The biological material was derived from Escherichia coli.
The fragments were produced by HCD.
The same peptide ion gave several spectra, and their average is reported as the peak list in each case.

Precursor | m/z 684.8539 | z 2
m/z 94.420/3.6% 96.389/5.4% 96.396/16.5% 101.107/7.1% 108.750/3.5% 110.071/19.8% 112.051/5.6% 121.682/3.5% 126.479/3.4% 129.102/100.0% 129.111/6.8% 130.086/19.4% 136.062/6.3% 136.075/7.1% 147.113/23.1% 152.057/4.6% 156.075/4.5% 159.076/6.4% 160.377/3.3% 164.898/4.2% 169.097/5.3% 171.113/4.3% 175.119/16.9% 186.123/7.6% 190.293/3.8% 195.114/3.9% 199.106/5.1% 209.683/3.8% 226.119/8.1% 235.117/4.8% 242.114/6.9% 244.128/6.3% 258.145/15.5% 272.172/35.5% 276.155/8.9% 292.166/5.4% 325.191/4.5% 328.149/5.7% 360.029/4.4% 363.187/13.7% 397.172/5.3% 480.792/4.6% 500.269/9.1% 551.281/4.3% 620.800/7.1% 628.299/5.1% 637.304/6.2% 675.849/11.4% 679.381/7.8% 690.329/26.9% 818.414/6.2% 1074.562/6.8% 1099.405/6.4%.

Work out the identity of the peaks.
y1 +K (147.113), y2 +E (276.155), y3 +S (363.187), y6 +PTE (690.329), y7 +K (818.414), y11²⁺ (620.800), b2 +KG (186.123), b5 +TTY (551.281), b6 +K (679.381), y1-H2O (129.102), y1-NH3 (130.086), y2-H2O (258.145), b2-NH3 (169.097), a1 (101.107), p-H2O²⁺ (675.849), internal PTE (328.149), Imm-Y (136.075)

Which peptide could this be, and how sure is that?
KGTTYKPTESEK
Reliability: 99%